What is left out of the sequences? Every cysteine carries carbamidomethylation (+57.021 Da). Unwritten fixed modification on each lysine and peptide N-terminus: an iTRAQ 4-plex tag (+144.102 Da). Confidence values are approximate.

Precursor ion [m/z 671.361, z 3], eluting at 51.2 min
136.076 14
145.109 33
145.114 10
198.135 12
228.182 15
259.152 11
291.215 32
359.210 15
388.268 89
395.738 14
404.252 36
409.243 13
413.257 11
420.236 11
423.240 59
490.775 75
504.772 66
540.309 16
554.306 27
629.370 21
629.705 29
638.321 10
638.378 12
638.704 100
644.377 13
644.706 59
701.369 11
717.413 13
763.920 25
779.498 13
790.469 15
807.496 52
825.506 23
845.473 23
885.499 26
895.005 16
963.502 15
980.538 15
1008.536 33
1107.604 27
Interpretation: NGKEQYVPPRS(+79.97)PK (high)
PTMs: phosphorylation on S11 | Molecular formula: C78[13C]9H143N23[15N]3O26P | Theoretical neutral mass: 2011.0617 Da | Backbone bonds with an ion: 7 of 12 | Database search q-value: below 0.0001 | Species: Mus musculus | Observed mass: 2011.061 Da
Peak identities:
136.076 14 imm(Y)
145.109 33 whole tag
145.114 10 n/a
198.135 12 n/a
228.182 15 n/a
259.152 11 b1
291.215 32 y1
359.210 15 b4^2+
388.268 89 y2
395.738 14 n/a
404.252 36 y6-H3PO4^2+
409.243 13 n/a
413.257 11 n/a
420.236 11 n/a
423.240 59 b5^2+
490.775 75 n/a
504.772 66 b6^2+
540.309 16 n/a
554.306 27 b7^2+
629.370 21 n/a
629.705 29 n/a
638.321 10 n/a
638.378 12 n/a
638.704 100 p-H3PO4^3+
644.377 13 n/a
644.706 59 n/a
701.369 11 n/a
717.413 13 b4
763.920 25 b11-H3PO4^2+
779.498 13 n/a
790.469 15 n/a
807.496 52 y6-H3PO4
825.506 23 n/a
845.473 23 b5
885.499 26 n/a
895.005 16 n/a
963.502 15 n/a
980.538 15 a6
1008.536 33 b6
1107.604 27 b7

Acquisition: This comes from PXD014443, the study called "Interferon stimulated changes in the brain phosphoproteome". The sample is from Mus musculus. The study asks how type I interferon (IFN-α) changes protein phosphorylation in the brain. Primary mouse microglia and astrocytes were treated with IFN-α for 0, 5, 15 and 30 min, and cerebella of transgenic GIFN39 mice with brain-targeted IFN-α production were compared with wild-type mice. Conditions were multiplexed with isobaric labels, and peptides were split into phospho-enriched and non-phosphorylated populations with HILIC fractionation. Urea/thiourea lysis, reduction/alkylation, trypsin digestion, 4-plex iTRAQ labelling, phosphopeptide enrichment into single, multi and non-phosphorylated pools, offline HILIC fractionation (10 fractions), DDA on Q Exactive Plus. Sample details: material: primary astrocytes; extract: singly phosphorylated peptides; fraction: 2. Cleaved with trypsin.